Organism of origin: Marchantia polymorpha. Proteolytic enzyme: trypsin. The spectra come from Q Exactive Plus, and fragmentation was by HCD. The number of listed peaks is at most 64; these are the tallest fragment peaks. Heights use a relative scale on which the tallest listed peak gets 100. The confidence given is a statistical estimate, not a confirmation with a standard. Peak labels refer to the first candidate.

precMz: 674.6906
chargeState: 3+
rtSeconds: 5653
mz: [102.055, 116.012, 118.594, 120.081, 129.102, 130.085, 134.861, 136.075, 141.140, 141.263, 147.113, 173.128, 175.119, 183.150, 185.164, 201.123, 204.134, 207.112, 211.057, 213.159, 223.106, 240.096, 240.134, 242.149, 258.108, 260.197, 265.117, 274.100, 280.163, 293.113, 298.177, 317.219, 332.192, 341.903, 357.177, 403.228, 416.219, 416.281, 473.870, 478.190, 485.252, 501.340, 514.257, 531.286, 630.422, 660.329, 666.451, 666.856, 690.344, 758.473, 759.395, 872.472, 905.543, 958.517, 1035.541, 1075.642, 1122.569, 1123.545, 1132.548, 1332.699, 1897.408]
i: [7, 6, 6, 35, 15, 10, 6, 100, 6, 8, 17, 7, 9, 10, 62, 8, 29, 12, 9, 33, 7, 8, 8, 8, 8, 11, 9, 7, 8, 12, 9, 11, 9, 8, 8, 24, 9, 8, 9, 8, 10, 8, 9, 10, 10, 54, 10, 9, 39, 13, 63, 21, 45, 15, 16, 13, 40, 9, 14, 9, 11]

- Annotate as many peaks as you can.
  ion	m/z
y1 +K	147.113
y2 +G	204.134
y3 +Q	332.192
y4 +A	403.228
y5 +Q	531.286
y6 +E	660.329
y7 +V	759.395
y8 +L	872.472
y9 +Y	1035.541
y10 +S	1122.569
y12 +PL	1332.699
y12^2	666.856
b2 +LV	213.159
b6	690.344
y1-18	129.102
y1-17	130.085
y5-17	514.257
b10-18	1132.548
a2	185.164
int(LS-28)	173.128
int(LS)	201.123
int(EQ-18)	240.096
int(EQ)	258.108
int(YE-28)	265.117
int(PLS-18)	280.163
int(YE)	293.113
int(PLS)	298.177
int(VEQ)	357.177
int(YEAN)	478.190
imm. E	102.055
imm. Y	136.075

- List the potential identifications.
  LVYEANPLSYLVEQAQGK - 0.99

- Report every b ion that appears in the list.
  b2 and b6.